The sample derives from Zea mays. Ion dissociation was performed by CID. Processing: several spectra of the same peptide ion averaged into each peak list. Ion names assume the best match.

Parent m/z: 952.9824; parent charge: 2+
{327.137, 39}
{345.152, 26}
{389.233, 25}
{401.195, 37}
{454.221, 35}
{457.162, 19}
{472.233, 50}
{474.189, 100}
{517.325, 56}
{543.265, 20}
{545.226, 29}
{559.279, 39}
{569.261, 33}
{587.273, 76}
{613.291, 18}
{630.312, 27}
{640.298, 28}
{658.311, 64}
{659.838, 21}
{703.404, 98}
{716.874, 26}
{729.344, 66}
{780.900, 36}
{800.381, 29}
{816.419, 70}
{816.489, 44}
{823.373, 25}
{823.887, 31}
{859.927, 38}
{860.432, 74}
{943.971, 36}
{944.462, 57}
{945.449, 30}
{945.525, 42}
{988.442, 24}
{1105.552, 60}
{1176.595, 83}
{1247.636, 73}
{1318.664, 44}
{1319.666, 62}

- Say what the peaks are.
  327.137 b3-H2O | 345.152 b3 | 389.233 y3 | 401.195 internal-SAEL | 474.189 b4 | 517.325 y4 | 559.279 a5 | 569.261 b5-H2O | 587.273 b5 | 630.312 a6 | 640.298 b6-H2O | 658.311 b6 | 659.838 y11^2 | 703.404 y5 | 729.344 b7 | 780.900 y13^2 | 800.381 b8 | 816.419 y14^2 | 816.489 y6 | 823.373 b14^2 | 823.887 b14^2+i | 859.927 y15^2 | 860.432 y15^2+i | 943.971 parent-H2O^2 | 944.462 parent-NH3^2 | 945.525 y7 | 1105.552 y8 | 1176.595 y9 | 1247.636 y10 | 1318.664 y11 | 1319.666 y11+i

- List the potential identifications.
  WSAELAAAC(+57.02)EIWKEIK (confidence 99%)

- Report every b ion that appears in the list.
  b3, b4, b5, b6, b7, b8 and b14.